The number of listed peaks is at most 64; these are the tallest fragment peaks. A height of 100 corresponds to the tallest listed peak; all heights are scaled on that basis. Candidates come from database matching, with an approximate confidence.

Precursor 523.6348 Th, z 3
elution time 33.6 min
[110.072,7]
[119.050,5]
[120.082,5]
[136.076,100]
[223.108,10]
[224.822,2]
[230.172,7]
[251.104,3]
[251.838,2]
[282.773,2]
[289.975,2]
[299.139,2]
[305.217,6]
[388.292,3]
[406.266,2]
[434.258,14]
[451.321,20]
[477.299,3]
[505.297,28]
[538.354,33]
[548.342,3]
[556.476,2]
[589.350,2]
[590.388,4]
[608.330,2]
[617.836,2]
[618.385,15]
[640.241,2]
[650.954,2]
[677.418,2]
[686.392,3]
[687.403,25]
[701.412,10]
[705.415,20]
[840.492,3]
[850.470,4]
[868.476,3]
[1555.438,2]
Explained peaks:
- y1 +K(+304.21), 451.321
- y2 +S, 538.354
- y3 +Y, 701.412
- b1 +(+304.21)-E, 434.258
- b2 +A, 505.297
- b3 +I, 618.385
- b4 +S, 705.415
- b5 +Y, 868.476
- b4-H2O, 687.403
- b5-H2O, 850.470
- a1, 406.266
- a2, 477.299
- a3, 590.388
- a4, 677.418
- internal SY-CO, 223.108
- internal SY, 251.104
- imm. Y, 136.076
- cleaved tag, 305.217
Rank 1: (+304.21)-EAISYYSK(+304.21)
Probability: 0.99
Chemical formula: C60[13C]14H115N11[15N]4O21 | Mass error: +5.3 ppm | Share of listed intensity explained: 84% | Bonds covered: 7 of 7 | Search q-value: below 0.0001 | Source protein: Trafficking protein particle complex subunit 9 (Trappc9, Q3U0M1) | Protein positions: 329-336 | Taxon: Mus musculus | Neutral mass: 1567.883 Da | Order taken from the database: none

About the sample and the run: This one is from Mus musculus. Sample conditions: material: medial prefrontal cortex. The proteins were cleaved with trypsin. Recorded on Orbitrap Fusion Lumos.